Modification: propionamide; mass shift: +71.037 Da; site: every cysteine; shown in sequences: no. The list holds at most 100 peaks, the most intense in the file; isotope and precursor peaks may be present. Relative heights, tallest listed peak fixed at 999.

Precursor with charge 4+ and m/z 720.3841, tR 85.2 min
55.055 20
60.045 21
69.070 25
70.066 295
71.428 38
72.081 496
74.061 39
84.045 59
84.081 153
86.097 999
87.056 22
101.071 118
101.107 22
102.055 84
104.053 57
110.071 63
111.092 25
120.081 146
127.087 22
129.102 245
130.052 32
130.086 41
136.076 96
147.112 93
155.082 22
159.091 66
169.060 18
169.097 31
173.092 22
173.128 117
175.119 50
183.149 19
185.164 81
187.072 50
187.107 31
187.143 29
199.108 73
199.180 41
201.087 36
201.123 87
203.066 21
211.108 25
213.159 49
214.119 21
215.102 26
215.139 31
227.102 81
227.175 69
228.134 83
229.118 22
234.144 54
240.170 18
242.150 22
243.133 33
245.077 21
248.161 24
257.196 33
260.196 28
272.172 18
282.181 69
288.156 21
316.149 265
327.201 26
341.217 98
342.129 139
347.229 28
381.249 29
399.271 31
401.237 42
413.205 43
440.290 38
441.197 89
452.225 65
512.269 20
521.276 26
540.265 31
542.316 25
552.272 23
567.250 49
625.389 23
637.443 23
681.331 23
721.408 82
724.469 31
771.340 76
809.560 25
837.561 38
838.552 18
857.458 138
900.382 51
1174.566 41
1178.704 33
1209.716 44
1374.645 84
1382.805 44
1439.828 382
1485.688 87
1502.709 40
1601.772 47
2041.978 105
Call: KKPALVSIPEDVVQAEAGGMHTVCLSK
Posterior probability: 99%
Chemical formula: C125H212N34O39S2; Calculated mass: 2877.5092 Da; Error: -0.7 ppm; Matched intensity: 64%; Bond coverage: 13 of 26; Organism: Homo sapiens; Stretches of unproven order: P3-V6, P9-V12, A15-E16, G18-V23
Matched peaks:
Imm-S	60.05
Imm-P	70.07
Imm-V	72.08
y1^2+	74.06
Imm-E-18	84.05
Imm-K-17	84.08
Imm-L/I	86.10
Imm-Q	101.07
a1	101.11
Imm-E	102.06
Imm-M	104.05
Imm-H	110.07
b2^2+	129.10
y1-17	130.09
y1	147.11
internal PA	169.10
internal AE-28	173.09
internal SI-28	173.13
internal LV-28	185.16
internal VS	187.11
internal PE-28	199.11
internal AE	201.09
internal SI	201.12
internal LV	213.16
internal DV	215.10
internal PE	227.10
internal VQ	228.13
y2	234.14
b2-17	240.17
internal ED	245.08
b2	257.20
internal PAL	282.18
internal VVQ	327.20
internal PED	342.13
y3	347.23
internal PALV	381.25
internal PEDV	441.20
y4	521.28
internal PEDVV	540.27
y10^2+	552.27
b6	637.44
y19^3+	681.33
b7	724.47
a8	809.56
b8	837.56
y11	1174.57
y13	1374.65
y14-17	1485.69
y14	1502.71
y15	1601.77
y19	2041.98

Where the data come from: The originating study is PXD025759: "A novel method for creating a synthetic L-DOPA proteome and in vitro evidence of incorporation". The sample was prepared from Homo sapiens. The sample: strain: SH-SY5Y; material: cell lysate tryptic digest (pooled, untreated cells); treatment: none (unconverted control digest); dose: none. The protein sample was treated with trypsin for digestion. Measurements were performed with Q Exactive as the instrument.